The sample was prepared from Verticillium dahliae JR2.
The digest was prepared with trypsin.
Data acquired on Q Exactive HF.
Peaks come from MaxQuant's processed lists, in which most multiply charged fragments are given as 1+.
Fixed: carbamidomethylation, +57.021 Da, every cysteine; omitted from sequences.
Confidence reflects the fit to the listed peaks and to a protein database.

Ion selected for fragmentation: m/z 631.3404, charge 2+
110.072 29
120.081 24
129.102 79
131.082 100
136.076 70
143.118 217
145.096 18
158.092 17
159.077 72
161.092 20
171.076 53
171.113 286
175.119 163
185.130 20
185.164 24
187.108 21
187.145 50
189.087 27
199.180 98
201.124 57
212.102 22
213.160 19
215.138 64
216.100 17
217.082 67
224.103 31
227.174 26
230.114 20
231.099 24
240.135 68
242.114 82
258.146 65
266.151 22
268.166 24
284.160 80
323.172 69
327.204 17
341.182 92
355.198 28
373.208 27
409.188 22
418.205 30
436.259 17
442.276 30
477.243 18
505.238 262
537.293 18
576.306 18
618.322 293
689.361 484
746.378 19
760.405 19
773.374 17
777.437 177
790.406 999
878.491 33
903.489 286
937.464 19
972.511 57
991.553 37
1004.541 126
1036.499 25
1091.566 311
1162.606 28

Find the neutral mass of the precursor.
Evaluating 2 × (m/z − 1.00728) gives 1260.666 Da.

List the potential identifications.
VASTLTALSNER
P(correct): 0.99
Other possibilities: n/a

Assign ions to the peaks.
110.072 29 n/a
120.081 24 n/a
129.102 79 n/a
131.082 100 internal-AS-CO
136.076 70 n/a
143.118 217 a(2)
145.096 18 n/a
158.092 17 y(1)-NH3
159.077 72 internal-AS
161.092 20 internal-ST-CO
171.076 53 internal-ST-H2O
171.113 286 b(2)
175.119 163 y(1)
185.130 20 internal-AL
185.164 24 n/a
187.108 21 n/a
187.145 50 internal-TL-CO
189.087 27 internal-ST
199.180 98 n/a
201.124 57 internal-LS
212.102 22 n/a
213.160 19 n/a
215.138 64 internal-TL
216.100 17 n/a
217.082 67 n/a
224.103 31 n/a
227.174 26 n/a
230.114 20 n/a
231.099 24 n/a
240.135 68 b(3)-H2O
242.114 82 n/a
258.146 65 b(3)
266.151 22 n/a
268.166 24 n/a
284.160 80 n/a
323.172 69 n/a
327.204 17 n/a
341.182 92 b(4)-H2O
355.198 28 n/a
373.208 27 internal-ASTL
409.188 22 n/a
418.205 30 y(3)
436.259 17 n/a
442.276 30 n/a
477.243 18 n/a
505.238 262 y(4)
537.293 18 n/a
576.306 18 n/a
618.322 293 y(5)
689.361 484 y(6)
746.378 19 n/a
760.405 19 n/a
773.374 17 y(7)-NH3
777.437 177 n/a
790.406 999 y(7)
878.491 33 n/a
903.489 286 y(8)
937.464 19 n/a
972.511 57 n/a
991.553 37 n/a
1004.541 126 y(9)
1036.499 25 n/a
1091.566 311 y(10)
1162.606 28 y(11)

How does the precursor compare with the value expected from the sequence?
The theoretical m/z is 631.3410, which gives an error of -0.9 ppm.